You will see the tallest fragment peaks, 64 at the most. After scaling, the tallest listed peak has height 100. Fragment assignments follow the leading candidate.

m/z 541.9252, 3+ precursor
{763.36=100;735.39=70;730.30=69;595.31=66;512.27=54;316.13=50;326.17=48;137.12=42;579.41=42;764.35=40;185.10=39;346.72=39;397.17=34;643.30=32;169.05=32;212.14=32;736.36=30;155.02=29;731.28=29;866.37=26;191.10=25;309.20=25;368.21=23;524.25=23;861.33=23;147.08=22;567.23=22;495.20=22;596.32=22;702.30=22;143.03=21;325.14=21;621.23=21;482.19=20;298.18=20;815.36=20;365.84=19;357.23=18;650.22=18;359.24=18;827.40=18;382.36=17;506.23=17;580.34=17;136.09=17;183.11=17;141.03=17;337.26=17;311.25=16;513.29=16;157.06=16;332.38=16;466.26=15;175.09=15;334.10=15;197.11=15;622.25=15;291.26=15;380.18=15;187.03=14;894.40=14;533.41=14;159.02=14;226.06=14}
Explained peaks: b7 (763.36), b14(2+) (735.39), y7 (730.30), b5 (595.31), y5 (512.27), y3 (326.17), y1-H2O (137.12), b7 M+1 (764.35), b6(2+) (346.72), y4 (397.17), y6 (643.30), b3(2+) (169.05), y2 (212.14), y1 (155.02), y7 M+1 (731.28), a3 (309.20), y8 (861.33), y5-NH3 (495.20), b5 M+1 (596.32), a2 (143.03), b5(2+) (298.18), y7(2+) (365.84), b12(2+) (650.22), b7(2+) (382.36), b3 (337.26), y5 M+1 (513.29), b4 (466.26), y4-NH3 (380.18), b8 (894.40)
Sequences that fit:
1. LGR[Label:13C(6)15N(4)]EEPAMSMDANGK[Label:13C(6)15N(2)] (0.99)
PTMs: a heavy SILAC label on R3 and a heavy SILAC label on K15 | Source protein: Coatomer subunit beta' (COPB2, P35606) | Species: Homo sapiens | Measured neutral mass: 1622.754 Da | Order not shown by the fragments: L1-R3

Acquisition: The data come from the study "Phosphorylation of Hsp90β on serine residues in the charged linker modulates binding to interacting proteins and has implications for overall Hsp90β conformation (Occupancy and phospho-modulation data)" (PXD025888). The sample comes from Homo sapiens. The measurements were made on Orbitrap Fusion. Fragment tolerance: 0.5 m/z.